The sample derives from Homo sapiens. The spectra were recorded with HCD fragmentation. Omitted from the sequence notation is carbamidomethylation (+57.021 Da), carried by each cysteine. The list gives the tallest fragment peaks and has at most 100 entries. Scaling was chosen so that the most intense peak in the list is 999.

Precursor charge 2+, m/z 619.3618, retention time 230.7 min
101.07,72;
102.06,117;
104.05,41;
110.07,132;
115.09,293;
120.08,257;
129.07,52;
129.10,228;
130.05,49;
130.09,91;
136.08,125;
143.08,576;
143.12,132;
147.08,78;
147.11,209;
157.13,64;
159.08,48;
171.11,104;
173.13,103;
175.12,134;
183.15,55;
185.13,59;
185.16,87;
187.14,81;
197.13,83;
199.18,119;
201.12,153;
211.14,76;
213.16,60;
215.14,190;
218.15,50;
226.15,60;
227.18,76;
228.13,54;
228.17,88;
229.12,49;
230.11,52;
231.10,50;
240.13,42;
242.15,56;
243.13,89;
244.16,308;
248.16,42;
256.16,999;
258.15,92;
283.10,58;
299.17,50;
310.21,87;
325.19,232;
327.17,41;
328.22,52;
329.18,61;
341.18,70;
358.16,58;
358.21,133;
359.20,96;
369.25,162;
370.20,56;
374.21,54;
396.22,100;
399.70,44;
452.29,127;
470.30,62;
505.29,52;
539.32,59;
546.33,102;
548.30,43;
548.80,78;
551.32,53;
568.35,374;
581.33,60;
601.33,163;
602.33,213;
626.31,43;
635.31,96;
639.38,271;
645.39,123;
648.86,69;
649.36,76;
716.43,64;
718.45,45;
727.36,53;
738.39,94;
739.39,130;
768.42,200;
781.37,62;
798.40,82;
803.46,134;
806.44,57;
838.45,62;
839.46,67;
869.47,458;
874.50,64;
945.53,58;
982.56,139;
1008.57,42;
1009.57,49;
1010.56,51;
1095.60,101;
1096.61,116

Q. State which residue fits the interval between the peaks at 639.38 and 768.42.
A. Spacing 129.04 -> glutamate (E), residue mass 129.04.

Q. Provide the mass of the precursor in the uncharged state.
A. The neutral mass is 1236.709 Da, from (m/z − 1.00728) × 2.

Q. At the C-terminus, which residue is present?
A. Lysine [K].

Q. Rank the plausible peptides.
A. (carb)-VLLTEAPLNPK - 99%

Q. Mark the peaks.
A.
256.16,b2
143.08,b1
869.47,y8
568.35,y5
244.16,y2
115.09,a1
639.38,y6
325.19,int PLN
129.10,y1-H2O
147.11,y1
768.42,y7
215.14,int LT
369.25,b3
982.56,y9
358.21,y3
452.29,b4-H2O
199.18,int LL-CO
102.06,immonium E
396.22,int APLN
130.09,y1-NH3
228.17,a2
310.21,int LLT-H2O
197.13,int LT-H2O
187.14,int LT-CO
211.14,int PL
227.18,int LL
341.18,y3-NH3
470.30,b4
581.33,b5-H2O
226.15,y2-H2O
539.32,y10-H2O^2+
183.15,int PL-CO
228.13,int LN
551.32,y5-NH3
328.22,int LLT
231.10,int TE

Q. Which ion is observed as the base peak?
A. m/z 256.16 is labelled b2, which refers to the first 2 residues (VL), charge 1+.

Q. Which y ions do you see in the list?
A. y1, y2, y3, y5, y6, y7, y8 and y9.